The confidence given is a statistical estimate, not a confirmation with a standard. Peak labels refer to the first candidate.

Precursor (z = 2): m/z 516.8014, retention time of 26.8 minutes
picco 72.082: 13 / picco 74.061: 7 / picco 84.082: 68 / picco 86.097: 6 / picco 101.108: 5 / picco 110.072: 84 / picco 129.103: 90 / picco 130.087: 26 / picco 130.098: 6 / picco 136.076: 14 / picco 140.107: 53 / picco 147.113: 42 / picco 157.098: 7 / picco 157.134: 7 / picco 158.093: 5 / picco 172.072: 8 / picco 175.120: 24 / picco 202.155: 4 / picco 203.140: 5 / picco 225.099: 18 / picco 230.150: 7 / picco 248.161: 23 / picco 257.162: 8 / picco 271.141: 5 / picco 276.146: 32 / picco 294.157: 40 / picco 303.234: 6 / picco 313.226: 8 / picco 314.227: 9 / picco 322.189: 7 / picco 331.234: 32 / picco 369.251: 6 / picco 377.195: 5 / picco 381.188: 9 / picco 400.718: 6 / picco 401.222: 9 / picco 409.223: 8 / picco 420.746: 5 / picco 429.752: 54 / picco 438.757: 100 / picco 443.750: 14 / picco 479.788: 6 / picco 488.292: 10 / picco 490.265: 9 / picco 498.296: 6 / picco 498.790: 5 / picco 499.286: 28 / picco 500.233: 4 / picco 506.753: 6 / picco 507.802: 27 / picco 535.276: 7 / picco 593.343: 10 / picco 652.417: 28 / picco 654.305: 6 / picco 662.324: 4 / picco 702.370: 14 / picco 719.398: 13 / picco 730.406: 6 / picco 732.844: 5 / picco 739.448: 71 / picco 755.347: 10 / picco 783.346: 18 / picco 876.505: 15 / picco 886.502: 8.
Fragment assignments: 72.082 [immonium V] | 84.082 [immonium K-17] | 101.108 [immonium K] | 110.072 [immonium H] | 129.103 [a2] | 130.087 [y1-17] | 147.113 [y1] | 157.098 [b2] | 225.099 [HS internal] | 276.146 [b3-18] | 294.157 [b3] | 313.226 [y2-18] | 322.189 [HK[Propionyl] internal] | 331.234 [y2] | 369.251 [K[Propionyl]K[Propionyl] internal] | 381.188 [b4] | 409.223 [SHK[Propionyl] internal] | 429.752 [y6-18^2] | 438.757 [y6^2] | 443.750 [b7^2] | 488.292 [y7^2] | 500.233 [b5-18] | 507.802 [p-18^2] | 593.343 [SHK[Propionyl]K[Propionyl] internal] | 652.417 [y4] | 702.370 [b6] | 739.448 [y5] | 876.505 [y6]
Proposed peptides:
1) GVHSHK[Propionyl]K[Propionyl]K [0.90]
Chemical formula: C46H77N15O12
Calculated mass: 1031.5876 Da
Explained intensity: 70%
Cleavages seen: 6 of 7
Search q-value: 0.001
Protein match: Large ribosomal subunit protein uL23 (RPL23A, P62750)
Taxon: Homo sapiens
Precursor neutral mass: 1031.588 Da

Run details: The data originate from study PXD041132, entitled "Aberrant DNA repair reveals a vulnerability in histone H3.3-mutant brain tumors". Organism: Homo sapiens. Experimental condition: strain: U2OS; material: cells (histone gel bands from total extract). Proteolysis was carried out with trypsin. Instrument used: Q Exactive HF. Fragmentation used: HCD.